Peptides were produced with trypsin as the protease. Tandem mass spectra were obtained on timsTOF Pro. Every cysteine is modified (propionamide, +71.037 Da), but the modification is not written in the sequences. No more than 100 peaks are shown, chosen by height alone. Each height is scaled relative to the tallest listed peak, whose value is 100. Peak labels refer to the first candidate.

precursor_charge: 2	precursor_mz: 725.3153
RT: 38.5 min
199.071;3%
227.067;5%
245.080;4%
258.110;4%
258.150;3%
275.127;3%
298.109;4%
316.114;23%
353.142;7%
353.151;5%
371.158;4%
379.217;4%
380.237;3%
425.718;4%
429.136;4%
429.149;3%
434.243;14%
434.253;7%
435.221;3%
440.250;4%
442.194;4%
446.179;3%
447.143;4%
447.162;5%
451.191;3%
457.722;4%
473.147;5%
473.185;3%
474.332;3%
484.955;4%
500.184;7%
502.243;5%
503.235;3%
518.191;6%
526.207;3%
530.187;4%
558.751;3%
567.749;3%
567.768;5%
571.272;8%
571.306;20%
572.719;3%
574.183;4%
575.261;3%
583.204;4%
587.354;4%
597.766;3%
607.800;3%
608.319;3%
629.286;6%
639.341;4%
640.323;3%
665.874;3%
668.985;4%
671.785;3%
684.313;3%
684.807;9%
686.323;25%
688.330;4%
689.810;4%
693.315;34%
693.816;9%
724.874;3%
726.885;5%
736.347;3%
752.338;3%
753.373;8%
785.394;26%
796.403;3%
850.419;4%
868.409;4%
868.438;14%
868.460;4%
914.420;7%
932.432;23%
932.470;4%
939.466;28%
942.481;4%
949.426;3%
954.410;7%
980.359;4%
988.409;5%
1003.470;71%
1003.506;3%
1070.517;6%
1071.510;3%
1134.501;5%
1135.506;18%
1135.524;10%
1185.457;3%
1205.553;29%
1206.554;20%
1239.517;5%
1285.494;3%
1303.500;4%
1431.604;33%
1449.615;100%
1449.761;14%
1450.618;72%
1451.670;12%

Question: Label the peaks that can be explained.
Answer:
434.243 → y3 +CLK
571.306 → y4 +H
686.323 → y5 +D
785.394 → y6 +V
932.432 → y7 +M[Oxidation]
1003.470 → y8 +A
502.243 → y8²⁺
1134.501 → y9 +M
567.768 → y9²⁺
1205.553 → y10 +A
245.080 → b2 +ED
316.114 → b3 +A
447.162 → b4 +M
518.191 → b5 +A
1303.500 → b11
868.438 → y7-CH4SO
914.420 → y7-H2O
457.722 → y7-H2O²⁺
939.466 → y8-CH4SO
1070.517 → y9-CH4SO
558.751 → y9-H2O²⁺
227.067 → b2-H2O
298.109 → b3-H2O
429.149 → b4-H2O
500.184 → b5-H2O
1239.517 → b11-CH4SO
1285.494 → b11-H2O
693.315 → p-CH4SO²⁺
1449.615 → p
526.207 → internal VDHC
693.816 → p-CH4SO²⁺+i
1206.554 → y10+i
1450.618 → p+i

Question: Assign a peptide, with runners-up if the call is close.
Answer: EDAMAM[Oxidation]VDHCLK, 99%

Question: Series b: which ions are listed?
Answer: b2, b3, b4, b5 and b11.